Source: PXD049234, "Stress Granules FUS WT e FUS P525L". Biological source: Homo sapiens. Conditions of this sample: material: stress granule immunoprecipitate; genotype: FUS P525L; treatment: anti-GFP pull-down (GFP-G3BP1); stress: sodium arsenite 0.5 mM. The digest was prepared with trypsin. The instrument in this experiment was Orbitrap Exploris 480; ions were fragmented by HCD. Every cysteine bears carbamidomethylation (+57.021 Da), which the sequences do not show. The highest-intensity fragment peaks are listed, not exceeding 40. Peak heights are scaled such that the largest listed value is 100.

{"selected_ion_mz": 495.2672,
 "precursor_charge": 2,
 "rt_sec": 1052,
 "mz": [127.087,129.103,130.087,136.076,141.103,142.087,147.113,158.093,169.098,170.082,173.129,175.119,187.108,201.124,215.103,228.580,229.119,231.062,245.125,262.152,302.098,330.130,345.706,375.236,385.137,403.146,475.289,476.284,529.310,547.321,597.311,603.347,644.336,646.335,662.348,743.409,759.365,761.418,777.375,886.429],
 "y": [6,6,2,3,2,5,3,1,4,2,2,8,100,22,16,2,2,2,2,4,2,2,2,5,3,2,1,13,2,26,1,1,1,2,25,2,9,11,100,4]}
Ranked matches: {"DIGTQTNLK": "90%"}
PTMs: none | Elemental formula: C41H72N12O16 | Calculated mass: 988.5189 Da | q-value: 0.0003 | Protein: Centrosome-associated protein ALMS1 (ALMS1, Q8TCU4) | Protein positions: 2335-2343 | Protein's organism: Homo sapiens
Labelled peaks:
- y1-H2O, 129.103
- y1-NH3, 130.087
- y1, 147.113
- a2, 201.124
- b2, 229.119
- y4, 475.289
- y5, 603.347
- y7-H2O, 743.409
- y7, 761.418
Probable second peptide in the scan: DVDDATLSR/2 at m/z 496.24, with y1 175.119, b2 215.103, y2 262.152, b3 330.130, y3 375.236, y4 476.284, y5 547.321, y6 662.348, y7 777.375